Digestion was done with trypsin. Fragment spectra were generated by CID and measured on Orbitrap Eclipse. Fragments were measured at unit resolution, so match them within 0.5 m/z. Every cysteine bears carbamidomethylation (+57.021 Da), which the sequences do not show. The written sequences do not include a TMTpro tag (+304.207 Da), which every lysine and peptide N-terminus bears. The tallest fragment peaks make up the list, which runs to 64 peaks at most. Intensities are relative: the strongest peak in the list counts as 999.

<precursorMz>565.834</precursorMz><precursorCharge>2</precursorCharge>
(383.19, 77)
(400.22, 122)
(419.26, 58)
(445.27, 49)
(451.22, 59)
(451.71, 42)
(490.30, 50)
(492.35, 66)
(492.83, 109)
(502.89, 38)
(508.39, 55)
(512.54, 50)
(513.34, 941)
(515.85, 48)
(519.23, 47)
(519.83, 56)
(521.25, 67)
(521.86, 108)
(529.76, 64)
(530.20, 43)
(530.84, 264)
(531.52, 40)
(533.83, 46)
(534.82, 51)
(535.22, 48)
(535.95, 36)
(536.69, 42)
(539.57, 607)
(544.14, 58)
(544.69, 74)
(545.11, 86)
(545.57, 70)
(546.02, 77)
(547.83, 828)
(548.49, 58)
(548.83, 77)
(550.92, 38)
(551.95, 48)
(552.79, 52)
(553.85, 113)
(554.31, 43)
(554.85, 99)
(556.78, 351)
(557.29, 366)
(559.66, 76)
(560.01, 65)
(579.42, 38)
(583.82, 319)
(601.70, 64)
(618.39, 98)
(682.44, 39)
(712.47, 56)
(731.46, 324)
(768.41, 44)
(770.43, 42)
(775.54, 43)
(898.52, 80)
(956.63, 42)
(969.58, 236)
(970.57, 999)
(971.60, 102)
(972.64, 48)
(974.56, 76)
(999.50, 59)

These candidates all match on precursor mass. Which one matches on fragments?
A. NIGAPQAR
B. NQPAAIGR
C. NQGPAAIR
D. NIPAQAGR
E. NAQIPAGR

E fits best. Matches among the b and y ions: 3 for A, 3 for B, 3 for C, 3 for D and 8 for E.

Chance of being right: 95%
Labelled peaks: 513.34: y5 | 557.29: precursor-H2O^2+ | 731.46: b4 | 400.22: y4 | 618.39: b3 | 383.19: y4-NH3 | 419.26: b1 | 712.47: y7 | 490.30: b2 | 956.63: b7